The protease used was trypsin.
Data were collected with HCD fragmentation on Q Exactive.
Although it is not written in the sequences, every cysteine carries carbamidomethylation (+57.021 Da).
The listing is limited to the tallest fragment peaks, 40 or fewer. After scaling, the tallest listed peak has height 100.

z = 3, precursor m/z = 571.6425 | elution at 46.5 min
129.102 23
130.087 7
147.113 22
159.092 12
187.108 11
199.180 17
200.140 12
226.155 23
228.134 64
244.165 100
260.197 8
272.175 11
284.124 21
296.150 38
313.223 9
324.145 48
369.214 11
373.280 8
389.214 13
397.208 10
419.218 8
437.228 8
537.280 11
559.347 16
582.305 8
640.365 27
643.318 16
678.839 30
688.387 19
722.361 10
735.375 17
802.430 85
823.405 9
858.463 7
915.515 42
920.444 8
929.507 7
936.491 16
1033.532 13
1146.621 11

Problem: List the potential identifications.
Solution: HWLLGDTLHPDAIPK
Match probability: 99%

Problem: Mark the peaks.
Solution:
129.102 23 y1-H2O
130.087 7 y1-NH3
147.113 22 y1
159.092 12 W immonium
187.108 11 none
199.180 17 none
200.140 12 none
226.155 23 y2-H2O
228.134 64 none
244.165 100 y2
260.197 8 none
272.175 11 none
284.124 21 PDA internal
296.150 38 a2
313.223 9 none
324.145 48 b2
369.214 11 none
373.280 8 none
389.214 13 y7 2+
397.208 10 PDAI internal
419.218 8 b3-H2O
437.228 8 b3
537.280 11 b9 2+
559.347 16 none
582.305 8 y11 2+
640.365 27 y6
643.318 16 b11 2+
678.839 30 b12 2+
688.387 19 none
722.361 10 b6
735.375 17 b13 2+
802.430 85 none
823.405 9 b7
858.463 7 none
915.515 42 none
920.444 8 none
929.507 7 none
936.491 16 b8
1033.532 13 none
1146.621 11 none
Probable second peptide in the scan: GGIINEADLLK, charge 2, m/z 571.83; its peaks: 228.134 b3 | 260.197 y2 | 373.280 y3 | 559.347 y5 | 688.387 y6 | 802.430 y7 | 915.515 y8